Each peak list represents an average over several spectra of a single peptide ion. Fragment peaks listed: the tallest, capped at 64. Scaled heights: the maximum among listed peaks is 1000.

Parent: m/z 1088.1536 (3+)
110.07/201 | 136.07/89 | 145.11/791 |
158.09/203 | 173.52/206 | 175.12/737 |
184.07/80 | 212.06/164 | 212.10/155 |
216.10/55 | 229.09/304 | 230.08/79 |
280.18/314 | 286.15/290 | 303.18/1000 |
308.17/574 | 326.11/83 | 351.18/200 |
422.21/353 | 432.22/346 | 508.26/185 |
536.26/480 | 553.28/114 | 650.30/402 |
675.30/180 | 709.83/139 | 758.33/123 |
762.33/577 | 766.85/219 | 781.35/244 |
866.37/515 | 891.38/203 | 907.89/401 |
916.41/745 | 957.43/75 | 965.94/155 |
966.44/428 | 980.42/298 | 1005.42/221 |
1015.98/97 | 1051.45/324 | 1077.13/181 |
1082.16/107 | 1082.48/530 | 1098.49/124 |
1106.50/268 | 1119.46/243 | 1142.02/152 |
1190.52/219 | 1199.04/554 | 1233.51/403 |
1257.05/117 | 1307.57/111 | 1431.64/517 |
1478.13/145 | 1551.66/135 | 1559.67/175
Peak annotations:
| m/z | ion |
|---|---|
| 175.12 | y(1) +R |
| 303.18 | y(2) +Q |
| 432.22 | y(3) +E |
| 675.30 | y(5) +NE |
| 762.33 | y(6) +S |
| 891.38 | y(7) +E |
| 1005.42 | y(8) +N |
| 1119.46 | y(9) +N |
| 1233.51 | y(10) +N |
| 1431.64 | y(12) +VV |
| 1106.50 | y(19)(2+) |
| 1142.02 | y(20)(2+) +A |
| 1199.04 | y(21)(2+) +N |
| 1478.13 | y(26)(2+) |
| 308.17 | b(1) +(itraq4)-Y |
| 422.21 | b(2) +N |
| 536.26 | b(3) +N |
| 650.30 | b(4) +N |
| 866.37 | b(6) +TD |
| 980.42 | b(7) +N |
| 1051.45 | b(8) +A |
| 709.83 | b(11)(2+) +PNR |
| 766.85 | b(12)(2+) +N |
| 916.41 | b(15)(2+) +PSD |
| 965.94 | b(16)(2+) +V |
| 158.09 | y(1)-NH3 |
| 286.15 | y(2)-NH3 |
| 1190.52 | y(21)-NH3(2+) |
| 758.33 | b(12)-NH3(2+) |
| 907.89 | b(15)-NH3(2+) |
| 957.43 | b(16)-NH3(2+) |
| 280.18 | a(1) |
| 508.26 | a(3) |
| 1082.48 | parent-NH3(3+) |
| 212.10 | PN internal |
| 216.10 | NT internal |
| 229.09 | NN internal |
| 230.08 | DN internal |
| 136.07 | imm. Y |
| 145.11 | whole tag |
Peptide call: (itraq4)-YNNNTDNAPNRNPSDVVNNNESNEEQR
Assignment confidence: 99%
Runners-up: -
Molecular formula: C126[13C]3H200N45[15N]O54
Theoretical neutral mass: 3261.4389 Da
Bond coverage: 20 of 26
Order not shown by the fragments: T5-D6, P9-R11, P13-D15, N23-E24

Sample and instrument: The sample comes from Plasmodium falciparum. Peptide fragmentation: HCD.